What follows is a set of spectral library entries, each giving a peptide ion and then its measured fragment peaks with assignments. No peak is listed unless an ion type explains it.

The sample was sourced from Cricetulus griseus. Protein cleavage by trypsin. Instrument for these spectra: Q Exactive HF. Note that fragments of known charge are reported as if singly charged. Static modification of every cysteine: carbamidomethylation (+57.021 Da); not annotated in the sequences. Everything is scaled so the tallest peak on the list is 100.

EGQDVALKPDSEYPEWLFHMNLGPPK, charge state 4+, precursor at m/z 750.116
147.112 6 y1
155.081 7 int. GP
159.091 17 Imm-W
169.060 18 b2-H2O
186.087 14 int. GQ
187.107 8 int. DV-CO
199.107 7 int. PE-CO
213.086 10 int. PD
215.103 9 int. DV
226.155 8 y2-H2O
227.102 16 int. PE
242.185 9 int. LK
244.165 13 y2
286.139 18 int. DVA
297.119 58 b3-H2O
300.116 11 int. PDS
341.218 38 y3
398.239 25 y4
412.145 63 b4-H2O
413.183 12 int. PEW
429.159 20 int. PDSE
511.214 17 b5-H2O
511.321 7 y5
582.248 14 b6-H2O
592.224 13 int. PDSEY
625.369 20 y6
756.405 36 y7
893.465 53 y8
1040.532 66 y9
1153.616 28 y10
1339.699 37 y11
1468.729 10 y12
1565.791 100 y13
1728.862 15 y14
1944.916 16 y16
2138.991 7 y18-H2O
2157.007 39 y18
2285.107 15 y19
Chance of being right: 99%

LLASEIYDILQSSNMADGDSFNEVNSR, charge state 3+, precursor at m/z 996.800
175.119 22 y1
199.180 34 a2
201.123 10 int. DI-CO
202.082 9 int. SN
216.098 8 int. QS
227.175 32 b2
229.119 8 int. DI
242.150 13 int. LQ
262.151 18 y2
298.209 10 b3
312.154 26 int. SEI-H2O
330.164 12 int. SEI
376.193 50 y3
392.182 14 int. IYD
401.204 15 int. LASE
475.264 50 y4
496.282 15 b5-H2O
514.288 18 b5
604.306 30 y5
609.358 7 b6-H2O
627.367 7 b6
701.324 9 y6-NH3
718.349 49 y6
865.418 39 y7
887.450 15 b8-H2O
905.462 20 b8
952.449 100 y8
1018.545 13 b9
1067.472 19 y9
1107.467 8 y10-NH3
1124.496 84 y10
1222.494 11 y11-NH3
1239.526 43 y11
1293.528 8 y12-NH3
1310.561 56 y12
1729.710 9 y16
Chance of being right: 99%

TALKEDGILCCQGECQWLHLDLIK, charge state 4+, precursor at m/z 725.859
145.097 26 a2
147.113 49 y1
159.092 16 Imm-W
173.092 20 b2
199.181 42 int. IL-CO
227.176 24 int. IL
260.197 35 y2
274.123 15 int. LC
289.097 36 int. CQ
321.070 16 int. CC
366.178 12 int. HLD
373.281 25 y3
479.264 23 int. LHLD
488.311 23 y4
601.397 29 y5
658.343 18 b6
715.364 37 b7
738.459 72 y6
810.423 20 b8-H2O
828.448 100 b8
851.551 29 y7
941.529 37 b9
1037.625 20 y8
1325.691 28 y10
1511.772 40 y12
1622.801 46 y13-NH3
1799.859 17 y14
1942.898 12 y15-NH3
Chance of being right: 99%

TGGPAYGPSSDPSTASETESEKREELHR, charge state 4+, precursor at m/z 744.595
157.097 6 int. PS-CO
175.119 12 y1
185.091 8 int. PS
258.144 6 int. EK
283.139 6 int. GGPA
366.177 5 b5-H2O
384.189 6 b5
387.148 6 int. PSSD
519.254 5 a6
529.240 12 b6-H2O
547.252 8 b6
586.257 6 b7-H2O
936.452 16 y16-NH3 2+
944.958 8 y16 2+
984.478 7 y17-H2O 2+
990.413 6 b11
1138.027 5 y20 2+
1183.619 11 y9
1413.705 17 y11
1542.752 8 y12
1629.781 38 y13
1700.817 34 y14
1783.856 4 y15-H2O
1801.865 27 y15
1968.935 12 y17-NH3
1985.949 100 y17
2100.969 7 y18
2187.991 8 y19
2372.083 5 y21
Chance of being right: 99%